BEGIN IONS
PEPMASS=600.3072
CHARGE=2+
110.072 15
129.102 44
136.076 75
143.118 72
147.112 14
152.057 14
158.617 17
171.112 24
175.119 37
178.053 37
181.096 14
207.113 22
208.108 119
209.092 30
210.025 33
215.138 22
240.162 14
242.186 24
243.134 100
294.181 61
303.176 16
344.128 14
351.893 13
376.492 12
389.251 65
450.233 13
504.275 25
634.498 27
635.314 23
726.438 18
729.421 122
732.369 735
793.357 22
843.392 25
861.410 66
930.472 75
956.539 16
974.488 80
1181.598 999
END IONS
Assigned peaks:
- 175.119: y1
- 208.108: b2-H2O
- 209.092: b2-NH3
- 344.128: PMD internal
- 389.251: y3
- 450.233: b4-H2O
- 504.275: y4
- 635.314: y5
- 732.369: y6
- 793.357: b7-H2O
- 843.392: y7-H2O
- 861.410: y7
- 974.488: y8
Top candidate: QPLEPMDITR [near certain]
Mods: none
Elemental formula: C51H86N14O17S
Calculated monoisotopic mass: 1198.6016 Da
Share of listed intensity explained: 40%
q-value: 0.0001
Protein: Aldehyde reductase YahK (yahK, P75691)
Residues: 13-22
Taxon: Escherichia coli
Precursor neutral mass: 1198.600 Da
Stretches of unproven order: Q1-P2, I8-T9

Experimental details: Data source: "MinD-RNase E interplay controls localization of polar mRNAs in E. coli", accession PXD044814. The sample was prepared from Escherichia coli. The proteins were cleaved with trypsin. The instrument in this experiment was Q Exactive Plus. Fragments with a clear isotope pattern were recalculated as singly charged ions.